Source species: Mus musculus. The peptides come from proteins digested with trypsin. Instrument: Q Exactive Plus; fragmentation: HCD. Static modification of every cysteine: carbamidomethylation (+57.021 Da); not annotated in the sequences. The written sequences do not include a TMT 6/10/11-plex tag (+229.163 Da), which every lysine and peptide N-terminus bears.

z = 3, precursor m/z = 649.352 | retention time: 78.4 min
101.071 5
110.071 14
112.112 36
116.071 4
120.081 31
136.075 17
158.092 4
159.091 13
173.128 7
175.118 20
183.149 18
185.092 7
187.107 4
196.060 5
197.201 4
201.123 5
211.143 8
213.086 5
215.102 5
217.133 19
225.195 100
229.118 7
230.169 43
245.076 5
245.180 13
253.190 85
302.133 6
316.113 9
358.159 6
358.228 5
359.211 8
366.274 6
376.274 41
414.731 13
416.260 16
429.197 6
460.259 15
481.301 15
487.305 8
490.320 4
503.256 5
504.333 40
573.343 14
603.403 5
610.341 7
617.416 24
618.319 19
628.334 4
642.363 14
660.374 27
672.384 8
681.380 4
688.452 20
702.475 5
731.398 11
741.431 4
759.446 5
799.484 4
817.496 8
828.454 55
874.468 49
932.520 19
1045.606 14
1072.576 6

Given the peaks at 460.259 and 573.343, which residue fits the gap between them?
Between the peaks lies a gap of 113.084, matching leucine or isoleucine (L/I), for which the residue mass is 113.084.

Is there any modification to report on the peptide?
No, none.

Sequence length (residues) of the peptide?
A total of 15 residues.

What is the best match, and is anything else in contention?
ETLSVDPFPLSDQIR (99%)

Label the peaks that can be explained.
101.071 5 Imm-Q
110.071 14 none
112.112 36 none
116.071 4 none
120.081 31 Imm-F
136.075 17 none
158.092 4 y1-NH3+
159.091 13 none
173.128 7 none
175.118 20 y1+
183.149 18 none
185.092 7 none
187.107 4 none
196.060 5 none
197.201 4 none
201.123 5 none
211.143 8 none
213.086 5 none
215.102 5 none
217.133 19 none
225.195 100 none
229.118 7 none
230.169 43 tag ion
245.076 5 none
245.180 13 none
253.190 85 none
302.133 6 internal SVD
316.113 9 none
358.159 6 none
358.228 5 none
359.211 8 b1+
366.274 6 none
376.274 41 none
414.731 13 y7++
416.260 16 y3+
429.197 6 none
460.259 15 b2+
481.301 15 none
487.305 8 none
490.320 4 none
503.256 5 none
504.333 40 none
573.343 14 b3+
603.403 5 none
610.341 7 none
617.416 24 none
618.319 19 y5+
628.334 4 none
642.363 14 b4-H2O+
660.374 27 b4+
672.384 8 none
681.380 4 none
688.452 20 none
702.475 5 none
731.398 11 y6+
741.431 4 b5-H2O+
759.446 5 b5+
799.484 4 none
817.496 8 none
828.454 55 y7+
874.468 49 b6+
932.520 19 none
1045.606 14 none
1072.576 6 y9+

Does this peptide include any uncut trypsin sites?
No missed cleavages.

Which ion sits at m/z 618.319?
m/z 618.319 represents y5+, namely the last 5 residues (SDQIR), charge 1+.

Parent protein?
Protein transport protein Sec16A (Sec16a, E9QAT4), residues 489 to 503.